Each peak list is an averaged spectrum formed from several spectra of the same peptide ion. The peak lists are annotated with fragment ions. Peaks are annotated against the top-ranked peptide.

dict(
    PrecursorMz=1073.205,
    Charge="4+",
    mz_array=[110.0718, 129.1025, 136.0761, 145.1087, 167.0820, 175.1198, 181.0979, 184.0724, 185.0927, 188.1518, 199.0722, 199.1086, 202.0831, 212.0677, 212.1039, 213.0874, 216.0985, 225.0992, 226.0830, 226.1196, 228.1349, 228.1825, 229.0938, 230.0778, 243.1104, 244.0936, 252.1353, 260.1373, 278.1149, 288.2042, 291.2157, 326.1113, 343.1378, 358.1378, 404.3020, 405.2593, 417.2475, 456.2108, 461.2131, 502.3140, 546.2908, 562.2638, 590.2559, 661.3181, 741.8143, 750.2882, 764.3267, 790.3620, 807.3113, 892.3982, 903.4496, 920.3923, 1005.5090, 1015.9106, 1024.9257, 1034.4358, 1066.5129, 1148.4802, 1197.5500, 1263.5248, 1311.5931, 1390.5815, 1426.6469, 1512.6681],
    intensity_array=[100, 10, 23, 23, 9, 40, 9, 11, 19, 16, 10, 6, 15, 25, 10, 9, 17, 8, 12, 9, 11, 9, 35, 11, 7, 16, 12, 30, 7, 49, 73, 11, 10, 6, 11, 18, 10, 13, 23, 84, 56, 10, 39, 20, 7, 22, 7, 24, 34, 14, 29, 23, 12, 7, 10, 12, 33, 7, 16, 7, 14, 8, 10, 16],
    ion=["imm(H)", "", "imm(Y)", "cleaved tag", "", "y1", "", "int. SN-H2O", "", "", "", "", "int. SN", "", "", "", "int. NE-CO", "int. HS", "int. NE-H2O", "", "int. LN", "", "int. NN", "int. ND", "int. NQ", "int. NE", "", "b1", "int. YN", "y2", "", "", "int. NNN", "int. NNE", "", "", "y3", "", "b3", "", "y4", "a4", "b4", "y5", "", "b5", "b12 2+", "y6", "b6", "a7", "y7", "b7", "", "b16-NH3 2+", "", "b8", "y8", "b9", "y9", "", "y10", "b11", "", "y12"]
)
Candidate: [iTRAQ4plex]-DSNEC[Carbamidomethyl]GLNNNQHYNNEHINNDHSNNMYIEDEEIR
P(correct): 0.99
Modifications: an iTRAQ 4-plex tag on the N-terminus and carbamidomethylation on C5 | Molecular formula: C170[13C]3H257N56[15N]O68S2 | Calculated mass: 4288.7917 Da | Intensity explained: 68%

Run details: The sample material stems from Plasmodium falciparum. Fragmented by HCD.